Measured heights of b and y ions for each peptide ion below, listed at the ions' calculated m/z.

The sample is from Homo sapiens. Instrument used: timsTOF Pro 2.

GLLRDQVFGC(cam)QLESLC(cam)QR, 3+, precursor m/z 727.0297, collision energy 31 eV
232.1077 150 y3^2
342.1954 229 b6^2
391.7296 324 b7^2
440.2980 120 b4
453.2291 294 y7^2
463.2082 456 y3
493.7745 207 b9^2
517.2584 234 y8^2
555.3250 147 b5
573.7899 147 b10^2
576.2922 122 y4
597.2737 197 y9^2
637.8192 259 b11^2
663.3243 999 y5
683.3835 159 b6
694.3612 142 b12^2
699.3187 254 y11^2
758.8824 227 b13^2
782.4519 379 b7
792.3669 531 y6
802.3985 145 b14^2
858.9406 145 b15^2
870.3956 140 y14^2
905.4509 730 y7
929.5203 369 b8
986.5418 264 b9
1033.5095 102 y8
1146.5724 254 b10
1193.5402 169 y9
1250.5616 92 y10
1274.6310 52 b11
1387.7151 204 b12

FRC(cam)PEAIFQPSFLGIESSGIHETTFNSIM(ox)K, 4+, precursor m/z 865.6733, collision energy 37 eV
464.2075 883 b3
511.2498 999 b8^2
575.2791 512 b9^2
667.3215 636 b11^2
690.3028 355 b5
761.3399 454 b6
874.4240 380 b7
1021.4924 339 b8
1064.0250 652 y19^2
1149.5510 429 b9
1156.0674 768 y21^2